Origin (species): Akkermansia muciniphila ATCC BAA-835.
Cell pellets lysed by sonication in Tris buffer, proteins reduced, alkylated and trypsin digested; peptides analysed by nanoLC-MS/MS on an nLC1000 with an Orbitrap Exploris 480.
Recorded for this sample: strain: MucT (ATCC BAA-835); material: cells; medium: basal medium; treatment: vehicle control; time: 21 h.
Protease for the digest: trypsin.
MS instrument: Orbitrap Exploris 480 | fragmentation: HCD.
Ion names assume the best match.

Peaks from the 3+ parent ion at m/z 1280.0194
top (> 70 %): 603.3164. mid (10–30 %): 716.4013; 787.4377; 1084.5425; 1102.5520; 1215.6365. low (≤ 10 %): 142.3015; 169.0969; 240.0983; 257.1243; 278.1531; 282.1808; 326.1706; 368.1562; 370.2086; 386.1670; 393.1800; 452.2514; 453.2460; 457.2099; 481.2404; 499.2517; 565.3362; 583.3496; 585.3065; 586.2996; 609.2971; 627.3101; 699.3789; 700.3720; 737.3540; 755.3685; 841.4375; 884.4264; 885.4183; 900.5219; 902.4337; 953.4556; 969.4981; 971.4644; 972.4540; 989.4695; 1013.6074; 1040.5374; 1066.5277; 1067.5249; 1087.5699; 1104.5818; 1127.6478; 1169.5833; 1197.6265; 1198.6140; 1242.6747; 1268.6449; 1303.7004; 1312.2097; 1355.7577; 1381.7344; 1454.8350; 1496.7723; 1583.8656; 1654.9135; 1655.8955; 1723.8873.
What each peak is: 169.10 -> internal-PA, 240.10 -> b2-H2O+, 257.12 -> internal-QQ, 278.15 -> y2+, 282.18 -> internal-IPA, 326.17 -> internal-PLD, 368.16 -> b3-H2O+, 370.21 -> internal-QQI, 386.17 -> b3+, 393.18 -> y3+, 457.21 -> internal-PLDM, 481.24 -> b4-H2O+, 499.25 -> b4+, 585.31 -> y5-H2O+, 603.32 -> y5+, 609.30 -> b5-H2O+, 627.31 -> b5+, 699.38 -> y6-NH3+, 716.40 -> y6+, 737.35 -> b6-H2O+, 755.37 -> b6+, 787.44 -> y7+, 884.43 -> b7-H2O+, 885.42 -> b7-NH3+, 900.52 -> y8+, 902.43 -> b7+, 971.46 -> b8-H2O+, 989.47 -> b8+, 1013.61 -> y9+, 1084.54 -> b9-H2O+, 1102.55 -> b9+, 1127.65 -> y10+, 1197.63 -> b10-H2O+, 1198.61 -> b10-NH3+, 1215.64 -> b10+, 1242.67 -> y11+, 1303.70 -> y25-NH3++, 1312.21 -> y25++, 1355.76 -> y12+, 1454.84 -> y13+, 1654.91 -> y15+
Proposed sequence: EQQIQQFSLIPALSTLSGNQAEVLDNLIALPLDMK, probability 0.99
Calculated mass: 3837.0234 Da; Cleavages seen: 20 of 34; Organism: Akkermansia muciniphila; Precursor neutral mass: 3837.036 Da